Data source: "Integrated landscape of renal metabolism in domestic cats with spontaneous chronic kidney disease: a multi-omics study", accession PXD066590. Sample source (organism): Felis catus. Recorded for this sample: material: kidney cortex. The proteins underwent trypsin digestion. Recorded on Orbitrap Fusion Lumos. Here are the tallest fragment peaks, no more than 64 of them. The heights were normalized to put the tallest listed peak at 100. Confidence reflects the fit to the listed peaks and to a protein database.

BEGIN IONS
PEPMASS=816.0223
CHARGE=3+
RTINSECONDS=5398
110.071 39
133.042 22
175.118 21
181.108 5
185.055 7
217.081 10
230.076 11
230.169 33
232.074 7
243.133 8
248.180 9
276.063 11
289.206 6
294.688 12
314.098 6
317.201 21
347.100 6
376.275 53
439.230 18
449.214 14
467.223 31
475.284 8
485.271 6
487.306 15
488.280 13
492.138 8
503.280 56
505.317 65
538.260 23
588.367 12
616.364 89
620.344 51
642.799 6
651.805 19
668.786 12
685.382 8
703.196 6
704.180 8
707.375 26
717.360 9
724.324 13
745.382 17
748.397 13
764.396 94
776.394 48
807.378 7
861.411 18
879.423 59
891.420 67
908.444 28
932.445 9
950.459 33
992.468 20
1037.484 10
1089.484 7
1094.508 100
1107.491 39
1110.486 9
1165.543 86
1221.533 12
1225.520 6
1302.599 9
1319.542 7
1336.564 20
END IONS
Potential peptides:
1. [TMT6plex]-SWLC[Carbamidomethyl]DTDNDC[Carbamidomethyl]ADGSDEK[TMT6plex], 99%
Modifications: a TMT 6/10/11-plex tag on the N-terminus, carbamidomethylation on C4, carbamidomethylation on C10 and a TMT 6/10/11-plex tag on K17
Elemental formula: C93[13C]8H154N24[15N]2O40S2
Calculated monoisotopic mass: 2445.0466 Da
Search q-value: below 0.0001
Source protein: EGF-like domain-containing protein (LRP2, A0ABI8A380)
Position in protein: 1123-1139
Organism: Felis catus
Precursor neutral mass: 2445.045 Da
Residues whose order the peaks leave open: none
Fragment matches:
764.396  y5
616.364  b3
891.420  b5
505.317  y2
879.423  y6
503.280  b2
376.275  y1
620.344  y3
776.394  b4
1107.491  b7
950.459  y7
230.169  tag ion
467.223  y7-17^2+
707.375  y4
133.042  immonium C(cam)
317.201  b1
992.468  b6
1336.564  b9
861.411  y6-18
487.306  y2-18
748.397  a4
588.367  a3
1221.533  b8
276.063  int C[Carbamidomethyl]D
230.076  int DN
217.081  int DT
932.445  y7-18
1110.486  y8
492.138  int C[Carbamidomethyl]DTD
475.284  a2
1319.542  b9-17
1089.484  b7-18
232.074  int C[Carbamidomethyl]A
1225.520  y9
289.206  a1
485.271  b2-18
347.100  int DC[Carbamidomethyl]A